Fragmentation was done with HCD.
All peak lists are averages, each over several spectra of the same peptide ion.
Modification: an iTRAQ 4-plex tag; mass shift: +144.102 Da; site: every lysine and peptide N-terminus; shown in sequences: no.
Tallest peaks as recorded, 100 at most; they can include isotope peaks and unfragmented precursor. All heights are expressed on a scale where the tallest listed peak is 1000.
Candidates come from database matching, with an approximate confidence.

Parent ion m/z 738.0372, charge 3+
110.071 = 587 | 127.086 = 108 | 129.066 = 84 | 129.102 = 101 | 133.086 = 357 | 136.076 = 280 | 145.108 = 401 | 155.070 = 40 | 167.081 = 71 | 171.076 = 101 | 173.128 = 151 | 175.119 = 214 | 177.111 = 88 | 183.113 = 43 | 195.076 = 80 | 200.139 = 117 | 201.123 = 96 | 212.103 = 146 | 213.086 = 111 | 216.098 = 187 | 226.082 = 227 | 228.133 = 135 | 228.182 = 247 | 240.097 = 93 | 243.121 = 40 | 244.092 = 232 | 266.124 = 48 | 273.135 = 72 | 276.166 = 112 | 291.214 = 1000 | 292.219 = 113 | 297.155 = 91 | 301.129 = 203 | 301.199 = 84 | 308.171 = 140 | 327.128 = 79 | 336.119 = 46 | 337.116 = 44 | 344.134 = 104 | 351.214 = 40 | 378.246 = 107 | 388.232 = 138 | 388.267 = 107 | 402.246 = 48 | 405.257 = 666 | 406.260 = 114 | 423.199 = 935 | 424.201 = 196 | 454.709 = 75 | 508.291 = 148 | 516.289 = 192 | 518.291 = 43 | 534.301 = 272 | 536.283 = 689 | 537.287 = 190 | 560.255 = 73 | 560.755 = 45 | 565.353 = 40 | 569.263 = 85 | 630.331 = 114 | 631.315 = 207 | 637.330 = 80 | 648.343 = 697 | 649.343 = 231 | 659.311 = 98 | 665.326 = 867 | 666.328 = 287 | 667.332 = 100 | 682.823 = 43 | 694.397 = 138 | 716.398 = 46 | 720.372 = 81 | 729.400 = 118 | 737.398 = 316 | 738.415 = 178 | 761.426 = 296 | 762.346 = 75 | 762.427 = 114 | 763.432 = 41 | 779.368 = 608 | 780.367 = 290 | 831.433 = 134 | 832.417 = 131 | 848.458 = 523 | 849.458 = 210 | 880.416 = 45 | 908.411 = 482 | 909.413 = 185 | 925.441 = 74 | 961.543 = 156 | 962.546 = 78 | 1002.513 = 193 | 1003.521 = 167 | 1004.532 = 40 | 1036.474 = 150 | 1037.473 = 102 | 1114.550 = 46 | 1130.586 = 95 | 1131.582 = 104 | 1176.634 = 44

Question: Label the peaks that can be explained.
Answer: y1 +K (291.214), y2 +N (405.257), y3 +E (534.301), y4 +N (648.343), y5 +I (761.426), y6 +S (848.458), y7 +L (961.543), y9 +TN (1176.634), b1 +Y (308.171), b2 +D (423.199), b3 +I (536.283), b4 +E (665.326), b5 +N (779.368), b6 +E (908.411), b7 +Q (1036.474), y2-NH3 (388.232), y3-H2O (516.289), y4-H2O (630.331), y4-NH3 (631.315), y6-NH3 (831.433), b5-NH3 (762.346), a3 (508.291), a4 (637.330), a6 (880.416), int(LS-CO) (173.128), int(LS-H2O) (183.113), int(NL-CO) (200.139), int(LS) (201.123), int(TN) (216.098), int(EN-H2O) (226.082), int(NL) (228.133), int(EN) (244.092), Imm-Y (136.076), cleaved tag (145.108), y1 M+1 (292.219), y2 M+1 (406.260), b2 M+1 (424.201), b3 M+1 (537.287), y4 M+1 (649.343), b4 M+1 (666.328), b4 M+2 (667.332), y5 M+1 (762.427), y5 M+2 (763.432), b5 M+1 (780.367), y6 M+1 (849.458), b6 M+1 (909.413), y7 M+1 (962.546), b7 M+1 (1037.473)

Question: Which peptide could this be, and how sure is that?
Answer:
1. YDIENEQTNLSINENK - very high

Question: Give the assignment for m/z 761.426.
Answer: The ion observed at m/z 761.426 is y5. It represents the last 5 residues (INENK), charge 1+.

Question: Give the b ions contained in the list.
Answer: b1, b2, b3, b4, b5, b6 and b7.

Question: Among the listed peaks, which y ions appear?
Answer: y1, y2, y3, y4, y5, y6, y7 and y9.